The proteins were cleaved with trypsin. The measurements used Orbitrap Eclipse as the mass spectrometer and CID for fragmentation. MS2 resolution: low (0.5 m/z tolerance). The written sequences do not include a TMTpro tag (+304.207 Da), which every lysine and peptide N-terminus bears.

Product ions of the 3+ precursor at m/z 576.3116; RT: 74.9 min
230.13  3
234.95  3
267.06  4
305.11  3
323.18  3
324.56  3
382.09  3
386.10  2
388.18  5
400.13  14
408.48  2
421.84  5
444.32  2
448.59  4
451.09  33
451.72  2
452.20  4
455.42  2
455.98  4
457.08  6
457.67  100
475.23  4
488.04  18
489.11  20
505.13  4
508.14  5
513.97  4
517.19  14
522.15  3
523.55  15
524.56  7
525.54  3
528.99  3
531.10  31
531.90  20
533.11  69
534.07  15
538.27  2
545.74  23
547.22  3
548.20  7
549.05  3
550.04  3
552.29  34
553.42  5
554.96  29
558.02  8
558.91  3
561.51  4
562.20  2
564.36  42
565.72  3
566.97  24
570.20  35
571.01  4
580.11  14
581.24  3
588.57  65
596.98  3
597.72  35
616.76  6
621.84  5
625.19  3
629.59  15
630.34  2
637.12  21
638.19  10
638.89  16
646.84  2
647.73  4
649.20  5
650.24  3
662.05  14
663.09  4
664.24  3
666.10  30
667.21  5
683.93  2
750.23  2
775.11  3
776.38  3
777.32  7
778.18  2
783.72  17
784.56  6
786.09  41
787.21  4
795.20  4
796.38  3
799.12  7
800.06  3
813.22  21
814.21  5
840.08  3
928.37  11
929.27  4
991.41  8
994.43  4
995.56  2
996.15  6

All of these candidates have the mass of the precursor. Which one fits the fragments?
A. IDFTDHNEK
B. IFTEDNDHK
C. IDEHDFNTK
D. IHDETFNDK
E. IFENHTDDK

C fits best. Per candidate, the matched b and y ions number 7 for A, 7 for B, 14 for C, 9 for D and 6 for E.

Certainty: 99%
Fragment annotation: 400.13 [b4 2+]; 451.09 [y1]; 457.67 [b5 2+]; 531.10 [b6 2+]; 533.11 [b2 or y6 2+]; 552.29 [y2]; 553.42 [y2 isotope]; 570.20 [prec-H2O 3+]; 588.57 [b7 2+]; 597.72 [y7 2+]; 629.59 [b8-H2O 2+]; 638.89 [b8 2+]; 662.05 [b3]; 663.09 [b3 isotope]; 666.10 [y3]; 667.21 [y3 isotope]; 813.22 [y4]; 814.21 [y4 isotope]; 928.37 [y5]; 929.27 [y5 isotope]